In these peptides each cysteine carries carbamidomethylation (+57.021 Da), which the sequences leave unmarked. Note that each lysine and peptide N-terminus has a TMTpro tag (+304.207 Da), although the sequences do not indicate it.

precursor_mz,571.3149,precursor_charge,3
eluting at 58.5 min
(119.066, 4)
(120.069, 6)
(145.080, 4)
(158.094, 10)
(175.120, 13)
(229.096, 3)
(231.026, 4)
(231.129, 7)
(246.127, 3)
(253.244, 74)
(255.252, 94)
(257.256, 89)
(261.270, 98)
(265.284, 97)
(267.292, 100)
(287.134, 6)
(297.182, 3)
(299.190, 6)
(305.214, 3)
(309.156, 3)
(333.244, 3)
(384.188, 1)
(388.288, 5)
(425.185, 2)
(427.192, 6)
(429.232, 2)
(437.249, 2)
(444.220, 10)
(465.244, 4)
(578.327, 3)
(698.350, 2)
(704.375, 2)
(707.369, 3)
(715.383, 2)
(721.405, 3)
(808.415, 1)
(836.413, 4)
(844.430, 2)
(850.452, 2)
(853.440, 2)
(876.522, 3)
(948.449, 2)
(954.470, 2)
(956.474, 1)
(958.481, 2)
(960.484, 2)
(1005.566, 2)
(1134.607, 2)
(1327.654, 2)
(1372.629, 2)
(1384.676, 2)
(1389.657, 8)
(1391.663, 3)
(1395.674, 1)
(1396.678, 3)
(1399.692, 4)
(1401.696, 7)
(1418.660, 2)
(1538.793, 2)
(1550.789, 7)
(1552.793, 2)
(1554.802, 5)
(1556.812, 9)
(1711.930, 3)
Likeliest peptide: CLEEKPGDR [90%]
Calculated monoisotopic mass: 1710.9220 Da | Bonds covered: 6 of 8 | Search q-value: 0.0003 | Peptide ends: one end was not made by the enzyme | Order taken from the database: P6-D8
Ions assigned:
mz,ion
158.09,y1-NH3
175.12,y1
305.21,intact tag
427.19,y4-NH3
437.25,a1
444.22,y4
465.24,b1
578.33,b2
707.37,b3
808.42,a4
836.41,b4
876.52,y5
1005.57,y6
1134.61,y7
1711.93,precursor

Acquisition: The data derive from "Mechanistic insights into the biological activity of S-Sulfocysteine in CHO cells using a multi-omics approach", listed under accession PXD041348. The sample was prepared from Cricetulus griseus. Sample details: run type: fraction series; strain: CHO-K1 GS; material: cells; extract: tryptic peptides, high pH reversed-phase fraction; fraction: fraction 2. Digestion: trypsin. The instrument in this experiment was timsTOF Pro.